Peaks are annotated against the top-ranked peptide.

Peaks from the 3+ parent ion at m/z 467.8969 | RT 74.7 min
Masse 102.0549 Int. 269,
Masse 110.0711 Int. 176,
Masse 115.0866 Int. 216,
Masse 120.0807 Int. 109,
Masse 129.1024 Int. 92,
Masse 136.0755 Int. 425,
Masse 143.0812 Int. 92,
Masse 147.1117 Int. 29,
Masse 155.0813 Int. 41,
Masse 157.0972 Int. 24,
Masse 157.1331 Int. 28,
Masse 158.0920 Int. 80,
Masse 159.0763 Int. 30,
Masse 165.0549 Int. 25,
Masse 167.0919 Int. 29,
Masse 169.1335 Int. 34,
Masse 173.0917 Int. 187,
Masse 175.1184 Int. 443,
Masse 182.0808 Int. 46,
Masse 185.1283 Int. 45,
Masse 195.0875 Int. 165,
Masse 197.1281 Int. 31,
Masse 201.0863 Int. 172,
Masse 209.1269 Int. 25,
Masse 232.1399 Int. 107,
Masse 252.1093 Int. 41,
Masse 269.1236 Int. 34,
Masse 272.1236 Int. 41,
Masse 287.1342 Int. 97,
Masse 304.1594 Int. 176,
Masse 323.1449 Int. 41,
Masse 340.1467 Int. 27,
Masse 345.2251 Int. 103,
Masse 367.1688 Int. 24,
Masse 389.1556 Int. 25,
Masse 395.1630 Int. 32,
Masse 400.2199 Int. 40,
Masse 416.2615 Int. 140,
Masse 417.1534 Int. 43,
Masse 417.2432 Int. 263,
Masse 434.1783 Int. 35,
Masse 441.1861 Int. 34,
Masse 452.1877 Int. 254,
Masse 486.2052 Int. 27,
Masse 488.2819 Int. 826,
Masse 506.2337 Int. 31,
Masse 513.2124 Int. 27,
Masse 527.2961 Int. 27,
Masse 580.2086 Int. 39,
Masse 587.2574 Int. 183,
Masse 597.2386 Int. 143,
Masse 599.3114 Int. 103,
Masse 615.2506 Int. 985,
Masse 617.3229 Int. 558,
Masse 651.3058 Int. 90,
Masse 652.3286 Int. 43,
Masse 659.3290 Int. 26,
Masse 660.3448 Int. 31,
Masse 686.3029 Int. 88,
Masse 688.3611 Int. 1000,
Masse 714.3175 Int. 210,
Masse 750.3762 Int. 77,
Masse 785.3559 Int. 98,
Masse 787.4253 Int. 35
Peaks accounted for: Imm-E at 102.05; Imm-H at 110.07; Imm-Y at 136.08; AL-CO internal at 157.13; y1-NH3 at 158.09; a2 at 167.09; AE-CO internal at 173.09; y1 at 175.12; AL internal at 185.13; b2 at 195.09; AE internal at 201.09; y3++ at 209.13; b3 at 252.11; AEA internal at 272.12; y2-NH3 at 287.13; y2 at 304.16; b4 at 323.14; y3-NH3 at 400.22; y3 at 417.24; b5-H2O at 434.18; b5 at 452.19; y4 at 488.28; a6 at 587.26; b6-H2O at 597.24; y5-H2O at 599.31; b6 at 615.25; y5 at 617.32; y6 at 688.36; b7 at 714.32; b8 at 785.36; y7 at 787.43
Best candidate: GHGAEYVAEALER
Conf.: 99%
Modifications: none; Molecular formula: C60H92N18O21; Calculated mass: 1400.6684 Da; Mass error: +0.3 ppm; Explained intensity: 80%; Bond coverage: 11 of 12; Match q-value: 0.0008; Measured neutral mass: 1400.669 Da; Peptide ends: one end was not made by the enzyme; Order not shown by the fragments: G1-H2

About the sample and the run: Protease: trypsin. Note that the instrument was Q Exactive Plus.